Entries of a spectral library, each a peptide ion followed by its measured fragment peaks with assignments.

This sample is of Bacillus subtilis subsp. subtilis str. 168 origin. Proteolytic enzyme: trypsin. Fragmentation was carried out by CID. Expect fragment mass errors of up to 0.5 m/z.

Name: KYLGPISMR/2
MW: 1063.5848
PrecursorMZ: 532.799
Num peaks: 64
247.14 3
274.24 2 b2-18
275.21 4 b2-17
292.25 5 b2
326.18 2
356.33 2
377.21 4
378.32 2
387.25 6
388.31 2
393.26 2
405.37 5 b3
413.56 1
418.75 3
427.51 2
440.41 2
449.83 3
462.37 6 b4
473.56 2
478.81 8
480.54 2
483.66 2
486.61 1
491.22 1
500.34 1
501.28 2
501.97 3
509.50 5
510.93 100
511.96 2
514.42 6
515.45 5
517.60 5
518.35 3
519.63 2
520.51 1
522.65 2
523.63 17 precursor-18(2+)
524.45 27
547.33 1
591.68 2
603.44 12 y5
604.56 4 y5 13C
620.03 2
640.87 1
643.59 2
660.40 33 y6
661.41 7 y6 13C
662.04 1
672.82 2
675.44 1
686.59 2
687.50 4
740.42 6
741.06 1
773.55 42 y7
774.54 15 y7 13C
788.50 2
790.46 2
817.61 2
838.55 2
890.62 2
936.63 33 y8
937.64 17 y8 13C
Confidence: 0.99

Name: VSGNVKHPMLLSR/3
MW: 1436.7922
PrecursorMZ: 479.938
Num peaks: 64
201.15 4
215.15 5
229.07 4
231.17 4
235.15 4
243.14 10
269.14 4
358.82 100 y6(2+)
359.82 6
375.14 11 y3
382.11 5
405.38 5
414.04 13
418.09 19
421.53 5
423.08 15
427.54 12 y7(2+)
428.45 4
429.53 5
437.95 7
439.02 7
441.25 5
447.06 66 y12(3+)
447.88 11
449.07 4
450.37 4
456.49 5
457.38 10 b5
461.52 15
462.41 24
463.16 6
468.50 10
470.61 48
471.45 45
488.34 26 y4
489.45 4 y4 13C
518.45 4
540.93 6 y9(2+)
582.63 7
589.54 6
598.11 7
605.39 4
617.75 4
618.50 5
619.40 9 y5
624.73 5
626.55 76 y11(2+)
627.40 5
633.56 10
652.46 4
661.36 11 y12-17(2+) or y12-18(2+)
662.08 5
670.14 92 y12(2+)
671.00 8
675.10 8
690.51 7
691.46 5
704.43 43 b7-18
705.53 9 b7-18 13C
716.38 42 y6
717.44 15 y6 13C
722.42 9 b7
803.45 6
853.50 6 y7
Confidence: 0.99

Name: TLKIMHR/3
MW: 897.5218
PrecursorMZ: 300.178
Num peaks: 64
129.15 4
143.04 2
175.07 3 y1
187.15 2 a2
201.13 2
212.77 3
213.70 8
214.67 46
220.84 2
221.66 27
222.61 2
228.39 6
229.10 2
235.68 1
254.29 2
263.23 13
267.90 2
268.96 2
270.09 7
271.20 1
274.19 4
275.38 2
277.15 10
278.15 1
279.27 2
281.32 1
282.18 1
284.26 9
285.30 2
288.20 3
290.42 5
291.42 2
293.89 4
326.94 4
329.22 3
331.22 13
332.22 1
335.60 5
336.32 1
341.35 2
343.18 4 b3
345.21 12
346.31 2
355.29 1
360.28 1
385.25 4
391.07 4
391.76 1
398.92 4
399.86 100
400.74 7
412.21 3
426.35 1
428.27 4
440.27 5
441.31 2
442.27 18
443.25 5
452.24 2
454.21 3
456.28 12 b4
457.27 2 b4 13C
470.23 3
499.30 3
Confidence: 0.85

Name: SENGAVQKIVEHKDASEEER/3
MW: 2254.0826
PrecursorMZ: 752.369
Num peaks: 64
304.13 14 y2
424.30 6
433.22 6 y3
482.36 13 y8(2+)
550.99 44 y9(2+)
606.58 14
631.28 6 y5-18
633.23 6
647.08 13 b12(2+)
649.54 15 y5
660.58 10
665.11 15 y11(2+)
669.26 15 b7-17
675.01 21
680.53 100 y18(3+)
681.26 22
694.61 7 b19(3+)
702.53 12
711.11 52 b13(2+)
712.14 10
718.61 6
720.33 42 y6
721.50 23
722.83 8
723.72 7
727.25 6
728.93 8
731.15 10
732.99 15
734.56 21
735.35 17
736.49 6
741.28 14
742.78 19
743.84 10
768.64 7 b14(2+)
785.75 19 y13(2+)
804.43 6
835.42 64 y7
836.48 21 y7 13C
840.84 26
841.73 17
849.42 16 y14(2+)
850.32 21
899.34 56 y15(2+)
900.16 9
927.63 9 b9
934.87 17 y16(2+)
962.96 20 y17(2+)
963.62 45 y8
964.58 11 y8 13C
967.83 15
976.77 41 b18(2+)
977.76 12
990.58 7
1011.89 16
1020.34 70 y18(2+)
1021.28 25
1026.72 8 b10
1041.43 16 b19(2+)
1101.68 6
1155.65 15 b11
1229.74 6 y10
1293.93 6
Confidence: 0.99

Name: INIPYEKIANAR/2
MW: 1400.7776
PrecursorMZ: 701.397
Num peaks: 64
228.08 13 b2
316.09 5
377.19 6
415.25 4
431.25 9 y4
483.13 5
505.28 10
531.43 100 y9(2+)
544.27 24 y5
585.93 4
587.73 26
588.39 10
601.81 10
612.33 6
618.41 9
627.38 4
631.46 4
636.01 9 y11-18(2+)
638.06 5
639.08 4
643.45 5
644.73 9
645.40 13
646.90 5
647.50 16
650.33 5
653.13 7
656.65 9
657.47 7
668.37 5
670.44 7
672.46 15 y6
673.43 6 y6 13C
674.26 7
677.04 7
682.67 10
683.60 19
684.45 7
686.17 33
689.21 7
691.72 26
692.66 18
747.49 12
757.43 4
778.67 5
801.53 11 y7
814.19 9
849.43 8
850.29 10
857.42 5
858.58 6 b7
859.52 4 b7 13C
875.51 27
898.59 6
915.26 21
934.22 10
958.51 7
964.61 7 y8
974.66 13
978.91 5
1058.68 4
1061.65 91 y9
1062.64 35 y9 13C
1228.86 7
Confidence: 0.99